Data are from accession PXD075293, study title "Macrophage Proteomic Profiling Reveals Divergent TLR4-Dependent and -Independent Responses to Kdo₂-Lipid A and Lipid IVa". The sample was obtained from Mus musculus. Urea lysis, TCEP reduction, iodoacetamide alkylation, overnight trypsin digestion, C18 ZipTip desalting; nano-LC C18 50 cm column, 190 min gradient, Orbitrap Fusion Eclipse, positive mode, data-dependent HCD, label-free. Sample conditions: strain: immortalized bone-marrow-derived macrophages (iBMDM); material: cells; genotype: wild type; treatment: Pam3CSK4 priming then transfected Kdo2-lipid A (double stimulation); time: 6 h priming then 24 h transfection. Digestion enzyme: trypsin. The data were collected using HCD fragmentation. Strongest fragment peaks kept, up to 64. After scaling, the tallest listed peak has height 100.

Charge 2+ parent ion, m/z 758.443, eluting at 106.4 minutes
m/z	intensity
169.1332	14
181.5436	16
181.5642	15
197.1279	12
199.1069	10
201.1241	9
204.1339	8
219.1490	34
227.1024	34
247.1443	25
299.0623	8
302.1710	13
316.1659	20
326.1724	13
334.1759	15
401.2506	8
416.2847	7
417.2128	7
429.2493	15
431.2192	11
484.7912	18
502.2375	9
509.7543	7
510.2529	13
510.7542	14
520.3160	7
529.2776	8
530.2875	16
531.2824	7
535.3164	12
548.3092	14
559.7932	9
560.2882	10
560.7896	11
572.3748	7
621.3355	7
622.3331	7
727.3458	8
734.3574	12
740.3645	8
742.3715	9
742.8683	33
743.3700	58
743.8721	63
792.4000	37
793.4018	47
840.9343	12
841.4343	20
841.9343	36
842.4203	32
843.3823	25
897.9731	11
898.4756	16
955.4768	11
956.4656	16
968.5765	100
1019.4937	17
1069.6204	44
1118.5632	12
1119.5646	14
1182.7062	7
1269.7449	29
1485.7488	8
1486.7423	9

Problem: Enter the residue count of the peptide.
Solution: Residues: 15.

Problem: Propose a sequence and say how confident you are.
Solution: FVSITPAEVGVLVGK 99%

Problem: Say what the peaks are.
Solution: y_2 = 204.1339 | y_4 = 416.2847 | y_6 = 572.3748 | y_10 = 968.5765 | y_10^2+ = 484.7912 | y_11 = 1069.6204 | y_11^2+ = 535.3164 | y_12 = 1182.7062 | y_13 = 1269.7449 | b_2 = 247.1443 | b_3 = 334.1759 | b_5 = 548.3092 | b_3-H2O = 316.1659 | b_4-H2O = 429.2493 | a_2 = 219.1490 | a_5 = 520.3160 | int SIT = 302.1710

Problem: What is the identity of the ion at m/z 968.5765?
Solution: Peak m/z 968.5765 -> y_10: the last 10 residues (PAEVGVLVGK), charge 1+.

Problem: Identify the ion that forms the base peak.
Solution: Ion y_10 is the peak at m/z 968.5765: the last 10 residues (PAEVGVLVGK), charge 1+.